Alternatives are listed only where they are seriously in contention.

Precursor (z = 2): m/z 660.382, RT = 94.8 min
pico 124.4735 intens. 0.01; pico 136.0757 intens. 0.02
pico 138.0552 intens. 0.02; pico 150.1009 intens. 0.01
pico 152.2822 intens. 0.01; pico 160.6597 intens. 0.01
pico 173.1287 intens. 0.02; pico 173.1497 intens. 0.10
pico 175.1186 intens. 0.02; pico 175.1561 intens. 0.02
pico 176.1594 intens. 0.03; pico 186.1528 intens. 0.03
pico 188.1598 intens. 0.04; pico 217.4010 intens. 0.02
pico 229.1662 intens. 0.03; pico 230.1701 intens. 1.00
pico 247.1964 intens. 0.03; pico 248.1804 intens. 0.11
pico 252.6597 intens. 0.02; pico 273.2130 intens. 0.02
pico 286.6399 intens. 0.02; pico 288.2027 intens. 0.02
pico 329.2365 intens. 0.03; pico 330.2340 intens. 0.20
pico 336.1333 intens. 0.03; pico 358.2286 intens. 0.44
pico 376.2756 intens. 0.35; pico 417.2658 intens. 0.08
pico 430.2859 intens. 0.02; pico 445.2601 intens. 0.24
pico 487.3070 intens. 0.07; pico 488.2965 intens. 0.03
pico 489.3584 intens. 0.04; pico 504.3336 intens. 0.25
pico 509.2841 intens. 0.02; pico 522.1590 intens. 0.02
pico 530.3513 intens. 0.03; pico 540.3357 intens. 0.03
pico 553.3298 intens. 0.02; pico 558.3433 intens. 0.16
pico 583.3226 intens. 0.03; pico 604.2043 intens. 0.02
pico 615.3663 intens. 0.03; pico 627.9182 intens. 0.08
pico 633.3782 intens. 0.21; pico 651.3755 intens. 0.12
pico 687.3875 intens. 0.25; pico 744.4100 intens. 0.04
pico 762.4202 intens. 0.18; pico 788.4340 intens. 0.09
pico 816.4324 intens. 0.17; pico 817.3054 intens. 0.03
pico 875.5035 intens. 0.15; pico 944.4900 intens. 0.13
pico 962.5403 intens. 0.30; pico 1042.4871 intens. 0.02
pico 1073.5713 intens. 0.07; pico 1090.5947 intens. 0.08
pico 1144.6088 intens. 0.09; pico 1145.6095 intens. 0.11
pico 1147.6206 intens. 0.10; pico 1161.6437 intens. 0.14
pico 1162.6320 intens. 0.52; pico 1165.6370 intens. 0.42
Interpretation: (+229.16)-QSLEEQK(+229.16)
Estimated probability: 0.99
Could also be: none
Modifications: a TMT 6/10/11-plex tag on the N-terminus and a TMT 6/10/11-plex tag on K7 | Calculated mass: 1318.7498 Da | Share of listed intensity explained: 64% | Cleavages seen: 6 of 6 | Protein match: Structural maintenance of chromosomes protein 1A (SMC1A, Q14683) | Protein positions: 447-453 | Protein's organism: Homo sapiens
Labelled peaks: {"230.1701": "intact tag", "330.2340": "a1+", "358.2286": "b1+", "376.2756": "y1+", "417.2658": "a2+", "445.2601": "b2+", "487.3070": "y2-NH3+", "504.3336": "y2+", "530.3513": "a3+", "540.3357": "b3-H2O+", "558.3433": "b3+", "615.3663": "y3-H2O+", "633.3782": "y3+", "651.3755": "prec-H2O++", "687.3875": "b4+", "744.4100": "y4-H2O+", "762.4202": "y4+", "788.4340": "a5+", "816.4324": "b5+", "875.5035": "y5+", "944.4900": "b6+", "962.5403": "y6+"}

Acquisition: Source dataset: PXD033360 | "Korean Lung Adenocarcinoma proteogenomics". In terms of species, the sample is from Homo sapiens. Proteogenomic study of lung adenocarcinoma in never-smokers lacking EGFR and ALK alterations, integrating genome, transcriptome and TMT-based proteome and phosphoproteome of tumors and adjacent normal tissue. Tumors were classified into proliferation, immune, angiogenesis and metabolism subgroups with distinct outcomes. Each run is one high-pH fraction of a TMT 10-plex set mixing several patients' samples. Sample details: material: lung tissue; clinical group: never-smoker lung adenocarcinoma without EGFR or ALK alteration; extract: tryptic peptides, high-pH reversed-phase fraction, global proteome; fraction: 24. Proteins were cut into peptides with trypsin. For these measurements the instrument was Q Exactive and fragmentation was done by HCD.